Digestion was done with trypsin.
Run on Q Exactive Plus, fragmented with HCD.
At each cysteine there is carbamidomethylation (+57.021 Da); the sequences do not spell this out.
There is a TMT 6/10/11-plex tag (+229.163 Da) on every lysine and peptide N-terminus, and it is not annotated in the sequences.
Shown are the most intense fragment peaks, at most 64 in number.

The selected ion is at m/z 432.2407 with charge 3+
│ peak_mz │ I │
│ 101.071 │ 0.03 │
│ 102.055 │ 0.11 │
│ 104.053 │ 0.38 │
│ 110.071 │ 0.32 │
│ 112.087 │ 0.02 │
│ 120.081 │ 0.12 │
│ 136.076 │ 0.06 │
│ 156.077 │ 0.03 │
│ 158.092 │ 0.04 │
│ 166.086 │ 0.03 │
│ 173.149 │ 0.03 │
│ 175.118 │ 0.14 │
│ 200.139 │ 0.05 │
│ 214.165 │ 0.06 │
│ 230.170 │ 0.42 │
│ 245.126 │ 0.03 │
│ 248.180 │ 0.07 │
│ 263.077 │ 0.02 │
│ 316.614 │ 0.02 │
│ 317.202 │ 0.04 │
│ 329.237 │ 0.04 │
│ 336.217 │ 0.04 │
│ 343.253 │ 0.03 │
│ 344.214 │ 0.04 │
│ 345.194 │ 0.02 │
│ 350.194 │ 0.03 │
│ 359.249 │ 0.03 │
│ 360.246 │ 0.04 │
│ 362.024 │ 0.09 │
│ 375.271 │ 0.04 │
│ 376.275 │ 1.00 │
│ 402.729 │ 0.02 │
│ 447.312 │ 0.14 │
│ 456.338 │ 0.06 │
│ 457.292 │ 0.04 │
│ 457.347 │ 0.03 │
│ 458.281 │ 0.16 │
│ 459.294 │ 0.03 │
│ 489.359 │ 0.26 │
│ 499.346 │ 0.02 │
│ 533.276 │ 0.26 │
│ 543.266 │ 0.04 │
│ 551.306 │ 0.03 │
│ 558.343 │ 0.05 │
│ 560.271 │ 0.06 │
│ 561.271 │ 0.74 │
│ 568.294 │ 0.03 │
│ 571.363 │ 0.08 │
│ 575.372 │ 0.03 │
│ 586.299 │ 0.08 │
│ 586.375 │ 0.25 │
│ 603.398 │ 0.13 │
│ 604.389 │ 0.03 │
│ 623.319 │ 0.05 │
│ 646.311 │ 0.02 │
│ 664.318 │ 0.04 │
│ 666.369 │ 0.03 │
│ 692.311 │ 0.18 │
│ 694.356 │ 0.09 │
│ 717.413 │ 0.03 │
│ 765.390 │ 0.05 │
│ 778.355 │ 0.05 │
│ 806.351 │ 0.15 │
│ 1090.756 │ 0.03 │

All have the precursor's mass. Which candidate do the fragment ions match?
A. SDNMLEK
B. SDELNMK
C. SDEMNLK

The answer is SDEMNLK, option C. b and y ions with a match: 2 for A, 3 for B and 7 for C.

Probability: 0.95
Annotated peaks: y1 (376.28) | y2 (489.36) | y3 (603.40) | b1 (317.20) | b3 (561.27) | b4 (692.31) | b5 (806.35) | y1-NH3 (359.25) | y3-NH3 (586.38) | y4-NH3 (717.41) | b3-H2O (543.27) | a3 (533.28) | a4 (664.32) | a5 (778.36) | immonium E (102.06) | immonium M (104.05) | tag ion (230.17)